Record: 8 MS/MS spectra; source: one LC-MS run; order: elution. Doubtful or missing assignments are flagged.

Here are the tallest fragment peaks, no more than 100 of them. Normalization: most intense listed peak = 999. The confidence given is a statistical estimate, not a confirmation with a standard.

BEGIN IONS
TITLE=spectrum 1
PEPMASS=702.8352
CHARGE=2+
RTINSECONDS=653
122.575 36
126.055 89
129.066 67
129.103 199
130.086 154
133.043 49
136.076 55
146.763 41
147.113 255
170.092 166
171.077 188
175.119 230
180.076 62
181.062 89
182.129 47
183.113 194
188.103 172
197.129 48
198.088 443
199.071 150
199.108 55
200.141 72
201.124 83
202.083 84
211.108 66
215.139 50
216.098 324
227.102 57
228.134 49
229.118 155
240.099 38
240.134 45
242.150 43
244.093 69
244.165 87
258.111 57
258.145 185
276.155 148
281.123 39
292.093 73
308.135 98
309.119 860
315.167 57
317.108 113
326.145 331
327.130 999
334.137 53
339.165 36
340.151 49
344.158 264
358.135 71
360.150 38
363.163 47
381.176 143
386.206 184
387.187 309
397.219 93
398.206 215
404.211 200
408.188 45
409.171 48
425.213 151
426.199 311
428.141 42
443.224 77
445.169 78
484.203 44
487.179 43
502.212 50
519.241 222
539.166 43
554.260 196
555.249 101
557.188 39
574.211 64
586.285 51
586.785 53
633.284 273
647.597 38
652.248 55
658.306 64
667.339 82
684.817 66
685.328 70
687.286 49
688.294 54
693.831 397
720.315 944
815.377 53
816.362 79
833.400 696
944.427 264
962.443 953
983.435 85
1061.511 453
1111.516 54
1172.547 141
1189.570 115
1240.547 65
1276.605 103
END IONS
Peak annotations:
* 147.113 = y1
* 276.155 = y2
* 404.211 = y3
* 519.241 = y4
* 633.284 = y5
* 720.315 = y6
* 833.400 = y7
* 962.443 = y8
* 1061.511 = y9
* 1189.570 = y10
* 1276.605 = y11
* 216.098 = b2
* 344.158 = b3
* 443.224 = b4
* 129.103 = y1-H2O
* 130.086 = y1-NH3
* 258.145 = y2-H2O
* 386.206 = y3-H2O
* 387.187 = y3-NH3
* 502.212 = y4-NH3
* 944.427 = y8-H2O
* 1172.547 = y10-NH3
* 586.285 = y10-H2O^2+
* 198.088 = b2-H2O
* 199.071 = b2-NH3
* 326.145 = b3-H2O
* 327.130 = b3-NH3
* 425.213 = b4-H2O
* 426.199 = b4-NH3
* 554.260 = b5-H2O
* 667.339 = b6-H2O
* 983.435 = b9-H2O
* 1240.547 = b11-H2O
* 188.103 = a2
* 693.831 = prec-H2O^2+
* 183.113 = int LS-H2O
* 200.141 = int QV-CO
* 201.124 = int LS
* 202.083 = int SN
* 211.108 = int VE-H2O
* 228.134 = int QV
* 229.118 = int VE
* 240.099 = int QE-H2O
* 244.093 = int DQ
* 258.111 = int QE
* 315.167 = int SQV
* 317.108 = int SND
* 358.135 = int NDQ
* 445.169 = int SNDQ
* 487.179 = int NDQE
* 586.785 = y10-H2O^2+ 13C
Sequences that fit:
#1 QSQVELSNDQEK, 0.99
Precursor mass error: +2.1 ppm; Order taken from the database: none

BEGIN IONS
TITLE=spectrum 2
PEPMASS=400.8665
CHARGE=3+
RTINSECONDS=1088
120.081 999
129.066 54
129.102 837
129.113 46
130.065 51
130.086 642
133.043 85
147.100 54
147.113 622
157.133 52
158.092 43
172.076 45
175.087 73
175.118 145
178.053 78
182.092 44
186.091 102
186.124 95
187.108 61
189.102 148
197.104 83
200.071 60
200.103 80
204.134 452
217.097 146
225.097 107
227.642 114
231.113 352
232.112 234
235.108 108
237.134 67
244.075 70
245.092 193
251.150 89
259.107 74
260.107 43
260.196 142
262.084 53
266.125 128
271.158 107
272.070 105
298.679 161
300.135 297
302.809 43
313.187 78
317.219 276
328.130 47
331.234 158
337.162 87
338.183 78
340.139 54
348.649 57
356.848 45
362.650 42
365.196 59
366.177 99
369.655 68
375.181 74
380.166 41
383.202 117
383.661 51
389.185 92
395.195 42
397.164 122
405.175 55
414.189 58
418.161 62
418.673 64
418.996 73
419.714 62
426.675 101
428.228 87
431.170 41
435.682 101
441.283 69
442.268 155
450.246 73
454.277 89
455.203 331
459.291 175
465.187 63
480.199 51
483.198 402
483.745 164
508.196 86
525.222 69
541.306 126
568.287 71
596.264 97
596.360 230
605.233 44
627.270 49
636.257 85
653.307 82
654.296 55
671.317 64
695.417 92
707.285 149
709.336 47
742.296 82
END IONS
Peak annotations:
* 147.113 = y1
* 260.196 = y2
* 331.234 = y3
* 459.291 = y4
* 298.679 = y5^2+
* 695.417 = y6
* 428.228 = y7^2+
* 245.092 = b2
* 605.233 = b5
* 742.296 = b6
* 435.682 = b7^2+
* 129.102 = y1-H2O
* 130.086 = y1-NH3
* 441.283 = y4-H2O
* 442.268 = y4-NH3
* 419.714 = y7-NH3^2+
* 328.130 = b3-H2O
* 362.650 = b6-H2O^2+
* 426.675 = b7-H2O^2+
* 217.097 = a2
* 313.187 = int QAL
* 337.162 = int HQA
* 365.196 = int VHQ
* 397.164 = int C(+57.02)VH
* 450.246 = int HQAL
* 525.222 = int C(+57.02)VHQ
* 120.081 = imm. F
* 133.043 = imm. C(cam)
Sequences that fit:
#1 D(-18.01)FTC(+57.02)VHQALK, 0.80
#2 DFT(-18.01)C(+57.02)VHQALK, 0.05

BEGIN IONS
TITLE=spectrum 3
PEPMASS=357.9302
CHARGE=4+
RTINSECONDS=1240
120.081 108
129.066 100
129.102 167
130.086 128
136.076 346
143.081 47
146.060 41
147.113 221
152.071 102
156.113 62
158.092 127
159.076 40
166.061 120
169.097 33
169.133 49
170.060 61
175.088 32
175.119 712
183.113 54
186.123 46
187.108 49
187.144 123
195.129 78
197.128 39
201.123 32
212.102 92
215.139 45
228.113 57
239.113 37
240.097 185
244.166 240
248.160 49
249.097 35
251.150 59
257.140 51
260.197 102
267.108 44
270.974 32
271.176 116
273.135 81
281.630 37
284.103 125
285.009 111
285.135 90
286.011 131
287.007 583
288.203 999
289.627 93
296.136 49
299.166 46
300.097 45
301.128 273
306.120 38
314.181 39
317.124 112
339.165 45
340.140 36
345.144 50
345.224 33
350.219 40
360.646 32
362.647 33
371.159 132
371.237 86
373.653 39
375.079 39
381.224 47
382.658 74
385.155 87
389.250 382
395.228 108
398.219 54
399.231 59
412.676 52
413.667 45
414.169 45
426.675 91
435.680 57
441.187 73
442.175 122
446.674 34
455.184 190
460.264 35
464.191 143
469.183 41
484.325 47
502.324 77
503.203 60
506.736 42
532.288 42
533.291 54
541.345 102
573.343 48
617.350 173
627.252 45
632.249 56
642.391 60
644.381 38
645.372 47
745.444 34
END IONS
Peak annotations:
* 175.119 = y1
* 288.203 = y2
* 389.250 = y3
* 195.129 = y3^2+
* 399.231 = y7^2+
* 301.128 = b2
* 503.203 = b3
* 632.249 = b4
* 385.155 = b5^2+
* 435.680 = b6^2+
* 464.191 = b7^2+
* 158.092 = y1-NH3
* 271.176 = y2-NH3
* 371.237 = y3-H2O
* 186.123 = y3-H2O^2+
* 484.325 = y4-H2O
* 541.345 = y5-H2O
* 642.391 = y6-H2O
* 426.675 = b6-H2O^2+
* 455.184 = b7-H2O^2+
* 273.135 = a2
* 159.076 = int TG
* 187.144 = int LT-CO
* 197.128 = int LT-H2O
* 215.139 = int LT
* 239.113 = int HT
* 249.097 = int EH-H2O
* 267.108 = int EH
* 296.136 = int HTG
* 340.140 = int HW(+15.99)
* 469.183 = int HW(+15.99)E
* 136.076 = imm. Y
Sequences that fit:
#1 YHW(+15.99)EHTGLTLR, 0.70

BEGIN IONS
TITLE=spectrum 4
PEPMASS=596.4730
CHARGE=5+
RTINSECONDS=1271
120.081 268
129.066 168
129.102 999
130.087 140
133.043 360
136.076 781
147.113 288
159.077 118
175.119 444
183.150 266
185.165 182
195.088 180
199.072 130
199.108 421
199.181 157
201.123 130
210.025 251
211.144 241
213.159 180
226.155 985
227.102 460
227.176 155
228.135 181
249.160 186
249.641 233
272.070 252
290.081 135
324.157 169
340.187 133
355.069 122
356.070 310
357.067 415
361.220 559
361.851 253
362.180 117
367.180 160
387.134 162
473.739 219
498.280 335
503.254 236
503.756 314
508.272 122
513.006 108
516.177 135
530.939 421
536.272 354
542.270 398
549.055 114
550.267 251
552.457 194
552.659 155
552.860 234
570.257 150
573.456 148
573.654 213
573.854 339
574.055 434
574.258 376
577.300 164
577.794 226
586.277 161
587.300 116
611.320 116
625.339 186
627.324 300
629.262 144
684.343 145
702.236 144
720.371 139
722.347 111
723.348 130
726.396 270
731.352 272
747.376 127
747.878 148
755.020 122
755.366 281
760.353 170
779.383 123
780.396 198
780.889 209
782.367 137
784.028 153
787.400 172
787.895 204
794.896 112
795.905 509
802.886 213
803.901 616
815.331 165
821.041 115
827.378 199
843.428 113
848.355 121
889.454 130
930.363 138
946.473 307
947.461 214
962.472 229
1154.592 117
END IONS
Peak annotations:
* 175.119 = y1
* 361.220 = y3
* 498.280 = y4
* 249.641 = y4^2+
* 627.324 = y5
* 726.396 = y6
* 889.454 = y7
* 946.473 = y8
* 473.739 = y8^2+
* 542.270 = y9^2+
* 361.851 = y9^3+
* 1154.592 = y10
* 577.794 = y10^2+
* 747.376 = y13^2+
* 795.905 = y14^2+
* 530.939 = y14^3+
* 611.320 = y16^3+
* 760.353 = y20^3+
* 784.028 = y21^3+
* 573.854 = y25^5+
* 211.144 = b2
* 340.187 = b3
* 629.262 = b5
* 815.331 = b7
* 930.363 = b8
* 787.400 = y14-NH3^2+
* 183.150 = a2
* 324.157 = int PPE
* 387.134 = int PEC(+57.02)
* 516.177 = int PEC(+57.02)E
* 702.236 = int PEC(+57.02)EAD
* 133.043 = imm. C(cam)
* 136.076 = imm. Y
* 574.055 = y25^5+ 13C
* 574.258 = y25^5+ 13C2
* 747.878 = y13^2+ 13C
* 787.895 = y14-NH3^2+ 13C
Sequences that fit:
#1 LPEC(+57.02)EADDGC(+57.02)P(+15.99)KPPEIAHGYVEHSVR, 0.30
#2 LPEC(+57.02)EADDGC(+57.02)PKP(+15.99)PEIAHGYVEHSVR, 0.30
#3 LPEC(+57.02)EADDGC(+57.02)PKPP(+15.99)EIAHGYVEHSVR, 0.10

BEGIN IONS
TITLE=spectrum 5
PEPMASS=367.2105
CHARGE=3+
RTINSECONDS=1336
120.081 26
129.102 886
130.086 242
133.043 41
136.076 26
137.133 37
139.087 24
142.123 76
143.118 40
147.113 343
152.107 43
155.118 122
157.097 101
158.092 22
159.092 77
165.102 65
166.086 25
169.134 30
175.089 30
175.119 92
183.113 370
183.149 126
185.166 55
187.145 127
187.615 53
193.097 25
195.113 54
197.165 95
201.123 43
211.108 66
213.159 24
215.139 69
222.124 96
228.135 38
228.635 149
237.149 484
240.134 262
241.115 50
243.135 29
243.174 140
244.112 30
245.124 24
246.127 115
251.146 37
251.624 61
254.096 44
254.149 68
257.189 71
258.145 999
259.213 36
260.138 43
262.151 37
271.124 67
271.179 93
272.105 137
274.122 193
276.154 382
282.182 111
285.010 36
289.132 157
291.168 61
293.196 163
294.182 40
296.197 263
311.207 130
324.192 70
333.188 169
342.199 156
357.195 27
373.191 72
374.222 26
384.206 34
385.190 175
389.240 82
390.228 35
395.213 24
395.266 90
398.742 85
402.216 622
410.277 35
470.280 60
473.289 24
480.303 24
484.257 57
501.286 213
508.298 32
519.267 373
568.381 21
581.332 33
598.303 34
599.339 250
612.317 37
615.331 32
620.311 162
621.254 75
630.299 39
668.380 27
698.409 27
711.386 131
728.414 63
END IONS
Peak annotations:
* 147.113 = y1
* 276.154 = y2
* 389.240 = y3
* 599.339 = y5
* 698.409 = y6
* 289.132 = b2
* 402.216 = b3
* 501.286 = b4
* 251.146 = b4^2+
* 598.303 = b5
* 711.386 = b6
* 129.102 = y1-H2O
* 130.086 = y1-NH3
* 258.145 = y2-H2O
* 581.332 = y5-H2O
* 291.168 = y5-H2O^2+
* 271.124 = b2-H2O
* 272.105 = b2-NH3
* 384.206 = b3-H2O
* 385.190 = b3-NH3
* 193.097 = b3-NH3^2+
* 484.257 = b4-NH3
* 374.222 = a3
* 473.289 = a4
* 324.192 = int N(-17.03)LI
* 373.191 = int C(+57.02)LV
* 133.043 = imm. C(cam)
Sequences that fit:
#1 KC(+57.02)LVN(-17.03)LIEK, 0.70

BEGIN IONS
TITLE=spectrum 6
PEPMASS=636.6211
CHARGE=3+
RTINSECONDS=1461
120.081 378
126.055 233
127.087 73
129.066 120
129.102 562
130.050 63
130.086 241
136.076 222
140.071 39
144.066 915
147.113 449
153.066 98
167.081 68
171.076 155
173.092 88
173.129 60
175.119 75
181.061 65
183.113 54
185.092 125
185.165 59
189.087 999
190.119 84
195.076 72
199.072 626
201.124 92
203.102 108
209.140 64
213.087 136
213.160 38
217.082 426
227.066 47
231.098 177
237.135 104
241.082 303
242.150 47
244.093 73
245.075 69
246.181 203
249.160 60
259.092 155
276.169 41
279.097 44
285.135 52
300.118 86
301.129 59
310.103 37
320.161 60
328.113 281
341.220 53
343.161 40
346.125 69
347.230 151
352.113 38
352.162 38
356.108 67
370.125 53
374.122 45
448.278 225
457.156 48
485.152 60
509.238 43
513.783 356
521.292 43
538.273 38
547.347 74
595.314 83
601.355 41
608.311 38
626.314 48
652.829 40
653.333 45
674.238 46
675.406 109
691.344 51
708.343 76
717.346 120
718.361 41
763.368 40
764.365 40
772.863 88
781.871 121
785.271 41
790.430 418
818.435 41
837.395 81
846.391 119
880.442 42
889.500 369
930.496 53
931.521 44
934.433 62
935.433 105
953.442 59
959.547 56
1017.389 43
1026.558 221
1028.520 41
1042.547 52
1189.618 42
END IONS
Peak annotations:
* 147.113 = y1
* 246.181 = y2
* 347.230 = y3
* 448.278 = y4
* 547.347 = y5
* 675.406 = y6
* 790.430 = y7
* 889.500 = y8
* 1042.547 = y9
* 1189.618 = y10
* 595.314 = y10^2+
* 652.829 = y11^2+
* 717.346 = y12^2+
* 781.871 = y13^2+
* 846.391 = y14^2+
* 217.082 = b2
* 346.125 = b3
* 129.102 = y1-H2O
* 130.086 = y1-NH3
* 708.343 = y12-H2O^2+
* 772.863 = y13-H2O^2+
* 837.395 = y14-H2O^2+
* 199.072 = b2-H2O
* 328.113 = b3-H2O
* 457.156 = b4-H2O
* 189.087 = a2
* 173.129 = int VT-CO
* 183.113 = int VT-H2O
* 185.092 = int TT-H2O
* 201.124 = int VT
* 203.102 = int TT
* 213.087 = int TE-H2O
* 227.066 = int ED-H2O
* 231.098 = int TE
* 241.082 = int EE-H2O
* 244.093 = int DQ
* 245.075 = int ED
* 259.092 = int EE
* 301.129 = int FH(+15.99)
* 343.161 = int VDQ
* 356.108 = int EED-H2O
* 374.122 = int EED
* 120.081 = imm. F
* 653.333 = y11^2+ 13C
Sequences that fit:
#1 DTEEEDFH(+15.99)VDQVTTVK, 0.35

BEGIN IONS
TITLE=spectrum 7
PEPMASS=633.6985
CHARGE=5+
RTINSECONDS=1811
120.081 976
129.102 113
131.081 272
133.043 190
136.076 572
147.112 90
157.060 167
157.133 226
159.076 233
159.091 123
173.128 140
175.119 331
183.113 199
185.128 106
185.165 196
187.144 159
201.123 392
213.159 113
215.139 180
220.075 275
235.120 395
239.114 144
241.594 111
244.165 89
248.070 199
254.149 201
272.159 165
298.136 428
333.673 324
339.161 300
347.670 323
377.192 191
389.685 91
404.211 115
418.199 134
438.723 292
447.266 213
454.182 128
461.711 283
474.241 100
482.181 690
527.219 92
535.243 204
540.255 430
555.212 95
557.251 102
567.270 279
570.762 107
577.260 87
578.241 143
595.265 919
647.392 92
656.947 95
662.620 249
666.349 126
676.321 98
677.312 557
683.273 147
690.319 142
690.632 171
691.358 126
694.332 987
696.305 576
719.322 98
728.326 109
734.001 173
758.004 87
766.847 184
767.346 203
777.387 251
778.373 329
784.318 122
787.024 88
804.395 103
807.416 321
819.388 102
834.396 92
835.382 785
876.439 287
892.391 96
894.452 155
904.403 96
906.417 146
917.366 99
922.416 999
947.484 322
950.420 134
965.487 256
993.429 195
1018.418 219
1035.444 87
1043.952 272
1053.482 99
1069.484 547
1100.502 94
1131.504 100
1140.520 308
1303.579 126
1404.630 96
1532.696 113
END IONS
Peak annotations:
* 175.119 = y1
* 377.192 = y2
* 540.255 = y3
* 677.312 = y4
* 339.161 = y4^2+
* 389.685 = y5^2+
* 835.382 = y6
* 418.199 = y6^2+
* 922.416 = y7
* 461.711 = y7^2+
* 1069.484 = y8
* 535.243 = y8^2+
* 1140.520 = y9
* 570.762 = y9^2+
* 1303.579 = y10
* 1404.630 = y11
* 1532.696 = y13
* 766.847 = y13^2+
* 557.251 = y14^3+
* 892.391 = y15^2+
* 993.429 = y17^2+
* 662.620 = y17^3+
* 1043.952 = y18^2+
* 696.305 = y18^3+
* 1100.502 = y19^2+
* 734.001 = y19^3+
* 248.070 = b2
* 482.181 = b4
* 241.594 = b4^2+
* 595.265 = b5
* 298.136 = b5^2+
* 694.332 = b6
* 347.670 = b6^2+
* 807.416 = b7
* 404.211 = b7^2+
* 894.452 = b8
* 965.487 = b9
* 904.403 = y7-H2O
* 1035.444 = y18-NH3^2+
* 577.260 = b5-H2O
* 676.321 = b6-H2O
* 876.439 = b8-H2O
* 438.723 = b8-H2O^2+
* 947.484 = b9-H2O
* 474.241 = b9-H2O^2+
* 133.043 = a1
* 220.075 = a2
* 567.270 = a5
* 131.081 = int SA-CO
* 157.133 = int AL-CO
* 159.076 = int SA
* 173.128 = int LS-CO
* 183.113 = int LS-H2O
* 185.128 = int AL
* 185.165 = int LV-CO
* 187.144 = int LT-CO
* 201.123 = int LS
* 213.159 = int LV
* 215.139 = int LT
* 235.120 = int PH
* 239.114 = int TH
* 254.149 = int LSA-H2O
* 272.159 = int LSA
* 120.081 = imm. F
* 136.076 = imm. Y
* 159.091 = imm. W
* 767.346 = y13^2+ 13C
Sequences that fit:
#1 C(+57.02)SPHLVLSALTSDNHGATYAFSGTHYW(+15.99)R, 0.90
Precursor mass error: -0.3 ppm; Order taken from the database: C1-S2, P3-H4, S12-D13, G16-A17

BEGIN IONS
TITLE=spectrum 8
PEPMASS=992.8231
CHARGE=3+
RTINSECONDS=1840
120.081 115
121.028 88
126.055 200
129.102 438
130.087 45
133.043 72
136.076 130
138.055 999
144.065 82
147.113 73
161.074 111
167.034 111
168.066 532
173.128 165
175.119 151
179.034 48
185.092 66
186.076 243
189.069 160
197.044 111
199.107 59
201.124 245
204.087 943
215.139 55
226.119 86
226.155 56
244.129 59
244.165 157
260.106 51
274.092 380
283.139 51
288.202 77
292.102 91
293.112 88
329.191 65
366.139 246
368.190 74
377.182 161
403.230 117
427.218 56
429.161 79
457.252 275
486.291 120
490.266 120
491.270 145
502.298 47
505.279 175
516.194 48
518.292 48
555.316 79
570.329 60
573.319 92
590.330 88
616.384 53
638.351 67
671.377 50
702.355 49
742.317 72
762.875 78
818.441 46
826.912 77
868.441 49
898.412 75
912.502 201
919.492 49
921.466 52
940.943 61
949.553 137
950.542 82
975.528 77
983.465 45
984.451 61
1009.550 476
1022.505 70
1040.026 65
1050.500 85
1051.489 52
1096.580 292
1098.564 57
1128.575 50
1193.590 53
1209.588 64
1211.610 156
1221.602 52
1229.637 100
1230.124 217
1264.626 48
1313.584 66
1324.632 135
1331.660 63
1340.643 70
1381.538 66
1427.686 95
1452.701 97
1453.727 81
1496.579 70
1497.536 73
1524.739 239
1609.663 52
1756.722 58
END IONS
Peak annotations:
* 175.119 = y1
* 329.191 = y3
* 573.319 = y5
* 702.355 = y6
* 912.502 = y8
* 1009.550 = y9
* 505.279 = y9^2+
* 1096.580 = y10
* 1211.610 = y11
* 1340.643 = y12
* 1427.686 = y13
* 1524.739 = y14
* 762.875 = y14^2+
* 826.912 = y15^2+
* 1040.026 = y19^2+
* 189.069 = b2
* 260.106 = b3
* 898.412 = b9
* 1209.588 = b12
* 1324.632 = b13
* 1452.701 = b14
* 940.943 = b18^2+
* 984.451 = b19^2+
* 1193.590 = y11-H2O
* 161.074 = a2
* 427.218 = int PTID
* 429.161 = int PSED
* 516.194 = int PSEDS
* 555.316 = int PTIDK
Sequences that fit:
#1 GMAD(-18.01)QDGLKPTIDKPSEDSPPLEMLGPR, 0.40
#2 GMADQD(-18.01)GLKPTIDKPSEDSPPLEMLGPR, 0.40

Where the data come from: Sample from Homo sapiens. Recorded for this sample: material: serum; clinical group: HLA-conferred type 1 diabetes risk; time: time of delivery. Digested with trypsin. The peptide ions were fragmented by HCD; the mass spectrometer was Q Exactive HF.